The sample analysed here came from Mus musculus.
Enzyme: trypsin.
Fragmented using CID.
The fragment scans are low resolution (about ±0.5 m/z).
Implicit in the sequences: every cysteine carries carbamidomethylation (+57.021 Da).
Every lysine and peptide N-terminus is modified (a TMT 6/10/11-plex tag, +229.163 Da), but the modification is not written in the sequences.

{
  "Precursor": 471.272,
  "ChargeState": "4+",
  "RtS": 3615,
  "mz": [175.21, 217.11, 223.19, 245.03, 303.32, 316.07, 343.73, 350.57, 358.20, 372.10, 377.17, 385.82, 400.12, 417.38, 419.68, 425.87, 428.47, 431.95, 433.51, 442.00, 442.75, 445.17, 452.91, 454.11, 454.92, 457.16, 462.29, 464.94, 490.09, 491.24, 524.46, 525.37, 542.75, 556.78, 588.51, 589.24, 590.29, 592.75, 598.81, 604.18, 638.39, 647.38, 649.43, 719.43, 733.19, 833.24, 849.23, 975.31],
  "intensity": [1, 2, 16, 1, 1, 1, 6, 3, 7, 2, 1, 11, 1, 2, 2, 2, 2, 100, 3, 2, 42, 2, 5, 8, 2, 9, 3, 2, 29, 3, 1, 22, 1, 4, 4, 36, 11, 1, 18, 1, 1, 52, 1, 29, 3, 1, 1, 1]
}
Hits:
  FLVPFAAHPLDGGRR: very strong
Monoisotopic mass: 1881.0576 Da | Share of listed intensity explained: 75% | Bond coverage: 7 of 14 | Source protein: Transmembrane protein 132A (Tmem132a, Q922P8) | Position in protein: 545-559 | Protein's organism: Mus musculus | Residues whose order the peaks leave open: F1-L2, P9-D11, G12-R15
Explained peaks:
445.17,y4
223.19,y4^2
385.82,y7^2
454.11,y8^2
525.37,y10^2
350.57,y10^3
598.81,y11^2
647.38,y12^2
431.95,y12^3
464.94,y13^3
589.24,b3
556.78,b8^2
719.43,b11^2
462.29,a2
490.09,y9^2 or b2
590.29,b3 13C